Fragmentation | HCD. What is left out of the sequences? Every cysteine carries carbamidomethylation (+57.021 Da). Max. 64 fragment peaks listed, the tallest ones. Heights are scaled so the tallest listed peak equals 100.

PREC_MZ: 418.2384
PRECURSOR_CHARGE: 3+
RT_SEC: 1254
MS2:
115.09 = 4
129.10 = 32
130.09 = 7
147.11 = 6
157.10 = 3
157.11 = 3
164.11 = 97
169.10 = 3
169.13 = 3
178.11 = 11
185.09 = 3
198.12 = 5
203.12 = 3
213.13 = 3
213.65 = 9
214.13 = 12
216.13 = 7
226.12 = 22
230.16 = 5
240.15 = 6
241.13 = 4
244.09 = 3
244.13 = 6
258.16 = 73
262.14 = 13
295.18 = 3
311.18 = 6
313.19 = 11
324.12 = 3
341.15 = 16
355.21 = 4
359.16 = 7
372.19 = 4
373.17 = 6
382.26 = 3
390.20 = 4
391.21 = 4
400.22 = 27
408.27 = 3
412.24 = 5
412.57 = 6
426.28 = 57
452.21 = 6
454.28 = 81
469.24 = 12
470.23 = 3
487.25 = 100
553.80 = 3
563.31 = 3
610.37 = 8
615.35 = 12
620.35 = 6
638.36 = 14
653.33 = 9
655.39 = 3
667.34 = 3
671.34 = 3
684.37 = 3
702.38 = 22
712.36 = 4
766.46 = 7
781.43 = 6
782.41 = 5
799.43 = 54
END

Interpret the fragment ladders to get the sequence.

Neutral mass 1251.693 Da (precursor m/z 418.2384, 3+).

y ladder as read from the C-terminus, with water plus a proton (19.018) as the base:
y1 147.11: +128.09 = K
y2 262.14: +115.03 = D
y3 390.20: +128.06 = Q
y4 487.25: +97.05 = P
y5 615.35: +128.10 = K
y6 702.38: +87.03 = S
y7 799.43: +97.05 = P
Interval from the last y ion to the full peptide (MH+): 453.27 = a gap of unknown composition

The b ions, taken from the N-terminus, build up from a proton (1.007):
b2 258.16: +257.15 = possibly E + K, or R + T
b3 355.21: +97.05 = P
b4 454.28: +99.07 = V
b6 638.36: +184.08 = possibly P + S
b7 766.46: +128.10 = K

The steps fix {257.15}PVPSKPQDK, where a mass stands for residues that they leave open.

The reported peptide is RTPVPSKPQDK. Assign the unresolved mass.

Gap 257.15 -> RT (257.149)
Total: 1251.694 Da calculated, 1251.693 Da from the precursor.

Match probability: 99%
Annotation: {"129.10": "y1-H2O", "130.09": "y1-NH3", "147.11": "y1", "157.10": "PS-CO internal", "169.10": "b3-H2O++", "178.11": "b3++", "185.09": "PS internal", "198.12": "PQ-CO internal", "216.13": "SK internal", "226.12": "PQ internal", "230.16": "a2", "240.15": "b2-H2O", "241.13": "b2-NH3", "244.09": "QD internal", "244.13": "y4++", "258.16": "b2", "262.14": "y2", "295.18": "PSK-H2O internal", "313.19": "PSK internal", "341.15": "PQD internal", "355.21": "b3", "372.19": "y3-H2O", "373.17": "y3-NH3", "390.20": "y3", "391.21": "y7-H2O++", "400.22": "y7++", "412.24": "parent-H2O+++", "412.57": "parent-H2O+++ isotope", "426.28": "a4", "454.28": "b4", "469.24": "y4-H2O", "487.25": "y4", "553.80": "b10++", "610.37": "a6", "615.35": "y5", "620.35": "b6-H2O", "638.36": "b6", "653.33": "PSKPQD internal", "684.37": "y6-H2O", "702.38": "y6", "766.46": "b7", "781.43": "y7-H2O", "799.43": "y7"}